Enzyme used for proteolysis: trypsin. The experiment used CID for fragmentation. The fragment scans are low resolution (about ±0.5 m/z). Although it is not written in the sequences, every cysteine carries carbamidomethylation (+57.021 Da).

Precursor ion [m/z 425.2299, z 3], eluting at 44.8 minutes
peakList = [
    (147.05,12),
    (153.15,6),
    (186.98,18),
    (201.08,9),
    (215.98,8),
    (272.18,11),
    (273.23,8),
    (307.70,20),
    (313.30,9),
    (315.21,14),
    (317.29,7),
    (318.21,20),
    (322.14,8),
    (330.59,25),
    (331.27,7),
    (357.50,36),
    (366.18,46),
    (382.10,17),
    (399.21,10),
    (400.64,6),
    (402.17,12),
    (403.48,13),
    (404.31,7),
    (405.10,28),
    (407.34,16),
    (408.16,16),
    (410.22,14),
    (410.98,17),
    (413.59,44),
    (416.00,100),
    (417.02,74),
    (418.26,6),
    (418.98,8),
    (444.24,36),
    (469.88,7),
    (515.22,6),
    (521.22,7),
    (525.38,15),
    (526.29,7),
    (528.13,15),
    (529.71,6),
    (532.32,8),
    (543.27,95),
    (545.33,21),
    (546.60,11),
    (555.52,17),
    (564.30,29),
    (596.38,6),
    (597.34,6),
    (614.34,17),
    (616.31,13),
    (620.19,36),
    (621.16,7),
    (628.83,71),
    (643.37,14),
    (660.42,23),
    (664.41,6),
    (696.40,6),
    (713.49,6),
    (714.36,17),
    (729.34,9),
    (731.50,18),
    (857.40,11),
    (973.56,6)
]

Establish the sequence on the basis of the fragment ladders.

With a charge of 3+, the precursor at m/z 425.2299 amounts to 1272.668 Da as a neutral molecule.

y series, C-terminal end first, starting from the mass of water plus a proton (19.018):
y1 147.05: +128.03 = K/Q
y? 318.21: +171.16 = a gap (could be G + N, in either order)
y? 545.33: +227.12 = a gap (could be A + R, or K/Q + V, or L/I + N, in either order)
y? 660.42: +115.09 = D
y? 731.50: +71.08 = A
From the final y ion to the whole peptide (MH+): 542.18 = a gap that this step does not resolve

b series, reading in from the N-terminus, initial value a proton (1.007):
b2 215.98: +214.97 = a gap (could be K/Q + S, or N + T, in either order)
b4 444.24: +228.26 = a gap (could be D + L/I, or E + V, or M + P, or N + N, in either order)
b5 543.27: +99.03 = V
b6 614.34: +71.07 = A
b7 729.34: +115.00 = D
b8 857.40: +128.06 = K/Q
Step from the final b ion to the whole peptide (MH+ - H2O): 398.26 = a gap that this step does not resolve

Between the cleavages of b 857.40 and y 318.21, by the precursor mass: 99.07 = V

Sequence with mass gaps: [214.97 Da][228.26 Da]VAD(K/Q)V[171.16 Da](K/Q).

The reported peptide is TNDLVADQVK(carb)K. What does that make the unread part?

214.97 = TN (calculated 215.091)
228.26 = DL (calculated 228.111)
171.16 = K(carb) (calculated 171.101)
The peptide's calculated mass is 1272.667 Da.

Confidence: high, 90%
Explained peaks: 147.05: y1 | 318.21: y2 | 545.33: y4 | 660.42: y5 | 330.59: y5++ | 731.50: y6 | 366.18: y6++ | 416.00: y7++ | 315.21: y8+++ | 529.71: y9++ | 215.98: b2 | 444.24: b4 | 543.27: b5 | 272.18: b5++ | 614.34: b6 | 307.70: b6++ | 729.34: b7 | 857.40: b8 | 564.30: b10++ | 399.21: y3-H2O | 643.37: y5-NH3 | 713.49: y6-H2O | 714.36: y6-NH3 | 596.38: b6-H2O | 469.88: b9-H2O++ | 555.52: b10-H2O++